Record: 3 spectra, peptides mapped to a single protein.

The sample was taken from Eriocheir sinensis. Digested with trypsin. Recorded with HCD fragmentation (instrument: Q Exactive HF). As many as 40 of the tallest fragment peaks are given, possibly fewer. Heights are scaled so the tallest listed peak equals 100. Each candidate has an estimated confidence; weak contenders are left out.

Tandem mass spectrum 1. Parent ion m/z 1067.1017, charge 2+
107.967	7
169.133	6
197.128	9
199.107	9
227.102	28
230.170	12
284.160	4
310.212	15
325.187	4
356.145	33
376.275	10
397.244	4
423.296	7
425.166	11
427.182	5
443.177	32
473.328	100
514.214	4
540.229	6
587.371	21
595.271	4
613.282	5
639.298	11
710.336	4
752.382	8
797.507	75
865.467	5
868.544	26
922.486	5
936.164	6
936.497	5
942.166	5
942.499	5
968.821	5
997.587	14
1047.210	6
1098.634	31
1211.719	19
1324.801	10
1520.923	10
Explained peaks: 376.275 y1 +K[TMT6plex], 473.328 y2 +P, 587.371 y3 +N, 797.507 y5 +PL, 868.544 y6 +A, 997.587 y7 +E, 1098.634 y8 +T, 1211.719 y9 +L, 1324.801 y10 +L, 1520.923 y12 +PV, 613.282 b6, 710.336 b7 +P, 922.486 b9 +VL, 595.271 b6-H2O, 169.133 internal PV-CO, 197.128 internal PV, 199.107 internal PE-CO, 227.102 internal PE, 284.160 internal SPV, 310.212 internal PVL, 325.187 internal PLN, 356.145 internal PEE, 397.244 internal SPVL, 423.296 internal PVLL, 427.182 internal APEE, 443.177 internal PEES, 540.229 internal PEESP, 639.298 internal PEESPV, 230.170 tag ion
Putative IDs: {"VAPEESPVLLTEAPLNPK[TMT6plex]": 0.99}

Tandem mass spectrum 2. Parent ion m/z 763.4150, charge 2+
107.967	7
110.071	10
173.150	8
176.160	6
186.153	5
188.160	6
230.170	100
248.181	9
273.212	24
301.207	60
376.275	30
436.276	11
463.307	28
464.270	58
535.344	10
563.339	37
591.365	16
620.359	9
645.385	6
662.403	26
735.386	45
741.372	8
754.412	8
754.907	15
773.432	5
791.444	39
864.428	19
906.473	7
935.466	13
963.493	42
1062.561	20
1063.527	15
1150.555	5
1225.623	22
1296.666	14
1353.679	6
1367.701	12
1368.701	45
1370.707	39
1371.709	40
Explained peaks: 376.275 y1 +K[TMT6plex], 463.307 y2 +S, 591.365 y3 +Q, 662.403 y4 +A, 791.444 y5 +E, 906.473 y6 +D, 963.493 y7 +G, 1062.561 y8 +V, 1225.623 y9 +Y, 301.207 b1 +[TMT6plex]-A, 464.270 b2 +Y, 563.339 b3 +V, 620.359 b4 +G, 735.386 b5 +D, 864.428 b6 +E, 935.466 b7 +A, 1063.527 b8 +Q, 1150.555 b9 +S, 773.432 y5-H2O, 273.212 a1, 436.276 a2, 535.344 a3, 754.412 prec-H2O++, 754.907 prec-NH3++, 230.170 tag ion
Putative IDs: {"[TMT6plex]-AYVGDEAQSK[TMT6plex]": 0.99}

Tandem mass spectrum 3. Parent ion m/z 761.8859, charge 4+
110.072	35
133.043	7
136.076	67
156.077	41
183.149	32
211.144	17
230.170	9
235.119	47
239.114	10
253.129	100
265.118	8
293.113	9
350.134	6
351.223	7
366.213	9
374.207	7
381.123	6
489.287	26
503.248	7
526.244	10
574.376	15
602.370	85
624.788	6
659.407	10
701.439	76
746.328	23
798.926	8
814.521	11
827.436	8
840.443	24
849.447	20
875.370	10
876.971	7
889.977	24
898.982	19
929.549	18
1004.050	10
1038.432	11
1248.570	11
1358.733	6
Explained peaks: 156.077 y1 +H, 253.129 y2 +P, 366.213 y3 +L, 526.244 y4 +C[Carbamidomethyl], 746.328 y6 +GY, 875.370 y7 +E, 1038.432 y8 +Y, 1248.570 y10 +PI, 624.788 y10++, 489.287 b3 +[TMT6plex]-TTG, 602.370 b4 +I, 701.439 b5 +V, 814.521 b6 +L, 929.549 b7 +D, 1358.733 b12, 798.926 b14++ +TH, 849.447 b15++ +T, 898.982 b16++ +V, 1004.050 b18++ +PI, 235.119 y2-H2O, 840.443 b15-H2O++, 889.977 b16-H2O++, 574.376 a4, 183.149 internal PI-CO, 211.144 internal PI, 239.114 internal TH, 265.118 internal YE-CO, 293.113 internal YE, 350.134 internal YEG, 374.207 internal PIY, 381.123 internal GYC[Carbamidomethyl], 503.248 internal PIYE, 110.072 imm(H), 133.043 imm(C(cam)), 136.076 imm(Y), 230.170 tag ion
Putative IDs: {"[TMT6plex]-TTGIVLDTGDGVTHTVPIYEGYC[Carbamidomethyl]LPH": 0.99}

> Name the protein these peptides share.
Skeletal muscle actin 1 (ActSK1, A0A0B5J9E4).

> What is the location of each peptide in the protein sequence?
AYVGDEAQSK (53-62), VAPEESPVLLTEAPLNPK (97-114), TTGIVLDTGDGVTHTVPIYEGYCLPH (149-174).

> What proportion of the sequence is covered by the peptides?
54/376 residues (14%).